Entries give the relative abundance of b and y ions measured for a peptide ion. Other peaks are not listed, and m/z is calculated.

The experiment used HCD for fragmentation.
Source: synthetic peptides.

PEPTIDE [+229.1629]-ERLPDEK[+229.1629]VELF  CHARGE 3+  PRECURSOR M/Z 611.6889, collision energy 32
166.086 20 y1
420.742 80 b5^2
840.478 100 b5
993.582 60 y6

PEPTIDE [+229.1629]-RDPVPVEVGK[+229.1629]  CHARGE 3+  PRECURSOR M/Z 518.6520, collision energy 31
193.639 3 b1^2
217.152 2 y2^2
251.153 51 b2^2
266.686 8 y3^2
299.679 3 b3^2
349.213 48 b4^2
376.276 17 y1
386.271 3 b1
397.740 40 b5^2
429.268 48 y6^2
433.297 98 y2
447.274 40 b6^2
501.298 27 b2
511.795 100 b7^2
527.329 5 y8^2
532.366 63 y3
561.329 32 b8^2
589.840 6 b9^2
598.351 2 b3
661.408 73 y4
697.419 40 b4
760.477 19 y5
857.529 49 y6
893.541 6 b6
1022.583 13 b7
1053.651 17 y8

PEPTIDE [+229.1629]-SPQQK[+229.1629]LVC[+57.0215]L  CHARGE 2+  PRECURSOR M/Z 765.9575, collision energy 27
292.133 9 y2
317.202 38 b1
391.201 2 y3
514.319 12 b5^2
542.314 4 b3
570.861 31 b6^2
607.860 19 y8^2
620.395 100 b7^2
670.372 4 b4
700.410 42 b8^2
861.543 3 y5
989.602 2 y6
1027.630 1 b5
1117.660 1 y7
1140.714 1 b6
1214.713 20 y8
1239.782 3 b7

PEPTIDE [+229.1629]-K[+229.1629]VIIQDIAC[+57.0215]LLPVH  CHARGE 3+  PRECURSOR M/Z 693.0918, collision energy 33
156.077 100 y1
255.145 7 y2
294.218 7 b1^2
343.752 15 b2^2
352.198 47 y3
400.294 11 b3^2
456.836 7 b4^2
465.282 5 y4
520.865 6 b5^2
578.379 40 b6^2
587.428 15 b1
634.921 25 b7^2
670.439 37 b8^2
686.497 16 b2
750.455 65 b9^2
799.581 3 b3
806.997 31 b10^2
863.539 15 b11^2
912.665 2 b4
961.599 3 b13^2
1037.545 2 y9
1155.750 2 b6

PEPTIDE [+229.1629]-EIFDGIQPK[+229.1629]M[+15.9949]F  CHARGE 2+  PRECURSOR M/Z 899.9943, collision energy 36
359.213 71 b1
472.297 38 b2
619.365 19 b3
734.392 100 b4
743.937 33 b9^2
767.432 23 y4
791.414 47 b5
817.455 1 b10^2
895.491 3 y5
904.498 49 b6
1032.556 63 b7
1065.596 6 y7
1129.609 2 b8
1180.623 2 y8
1327.692 3 y9

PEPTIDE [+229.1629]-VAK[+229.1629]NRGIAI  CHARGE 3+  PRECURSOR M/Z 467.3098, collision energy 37
132.102 100 y1
203.139 100 y2
329.239 65 b1
379.270 85 b3^2
400.276 45 b2
436.292 80 b4^2
500.827 15 y7^2
529.346 45 y5
536.345 95 y8^2
542.853 25 b6^2
599.395 20 b7^2
634.914 10 b8^2
643.389 10 y6
1071.684 10 y8

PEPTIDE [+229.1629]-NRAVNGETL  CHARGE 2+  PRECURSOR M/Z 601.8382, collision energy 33
132.102 10 y1
233.150 46 y2
335.714 7 b4^2
392.735 14 b5^2
421.246 8 b6^2
485.767 100 b7^2
500.314 4 b2
533.257 3 y5
536.291 91 b8^2
670.420 7 b4
784.463 4 b5
841.484 4 b6
859.463 2 y8
970.527 20 b7
1071.574 3 b8

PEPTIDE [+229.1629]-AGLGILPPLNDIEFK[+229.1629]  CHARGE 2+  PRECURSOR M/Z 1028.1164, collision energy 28
301.207 4 b1
358.229 2 b2
376.276 9 y1
471.313 11 b3
523.344 10 y2
528.334 9 b4
641.418 33 b5
651.369 15 y9^2
652.387 4 y3
707.911 1 y10^2
754.502 100 b6
765.471 13 y4
851.555 4 b7
880.498 3 y5
994.541 3 y6
1204.677 6 y8
1290.762 6 b11
1301.730 80 y9
1403.846 1 b12
1414.814 12 y10
1532.889 3 b13
1584.920 3 y12

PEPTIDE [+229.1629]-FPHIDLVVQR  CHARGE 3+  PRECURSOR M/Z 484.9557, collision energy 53
175.119 16 y1
303.178 4 y2
306.179 5 b3^2
377.239 100 b1
402.246 4 y3
420.234 5 b5^2
474.291 12 b2
501.314 3 y4
611.350 5 b3
614.398 5 y5
729.425 2 y6

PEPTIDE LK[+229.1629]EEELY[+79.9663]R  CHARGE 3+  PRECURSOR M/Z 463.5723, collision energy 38
175.119 94 y1
266.120 7 y3^2
418.149 100 y2
471.349 100 b2
531.233 99 y3
600.392 40 b3
638.313 56 y7^2
660.275 40 y4
729.434 10 b4
789.318 20 y5
918.360 12 y6

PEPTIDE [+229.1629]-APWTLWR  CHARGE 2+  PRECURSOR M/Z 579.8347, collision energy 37
175.119 66 y1
301.207 80 b1
361.198 9 y2
398.260 4 b2
429.735 4 y6^2
474.282 6 y3
575.330 8 y4
584.339 16 b3
685.387 57 b4
761.409 9 y5
798.471 48 b5
858.462 100 y6
984.550 12 b6

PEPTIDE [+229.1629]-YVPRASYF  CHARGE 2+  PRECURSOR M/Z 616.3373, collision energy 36
166.086 19 y1
329.150 16 y2
373.232 25 b4^2
393.234 43 b1
408.750 5 b5^2
452.266 10 b6^2
492.302 100 b2
533.798 15 b7^2
643.320 2 y5
740.373 42 y6
839.441 24 y7

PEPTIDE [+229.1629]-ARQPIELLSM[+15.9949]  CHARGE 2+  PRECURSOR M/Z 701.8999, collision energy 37
166.053 20 y1
253.085 27 y2
301.207 1 b1
366.169 2 y3
398.256 9 b5^2
457.308 8 b2
462.777 100 b6^2
519.319 63 b7^2
575.861 44 b8^2
585.367 6 b3
619.377 22 b9^2
795.504 5 b5
924.546 50 b6
1037.630 27 b7
1150.715 11 b8
1237.747 3 b9

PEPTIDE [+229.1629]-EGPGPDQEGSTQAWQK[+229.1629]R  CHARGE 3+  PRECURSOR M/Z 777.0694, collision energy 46
175.119 45 y1
266.692 1 y2^2
330.721 2 y3^2
359.213 87 b1
416.234 78 b2
423.761 3 y4^2
459.280 2 y5^2
513.287 13 b3
523.309 3 y6^2
532.377 7 y2
570.308 100 b4
573.833 2 y7^2
645.859 6 y9^2
660.435 5 y3
774.410 3 y11^2
782.388 47 b6
831.924 2 y12^2
846.515 8 y4
880.450 2 y13^2
908.961 2 y14^2
910.447 9 b7
917.552 8 y5
957.487 2 y15^2
1039.489 4 b8
1045.610 3 y6
1096.511 4 b9
1146.658 3 y7
1233.690 2 y8
1290.712 6 y9
1412.649 2 b12
1419.754 3 y10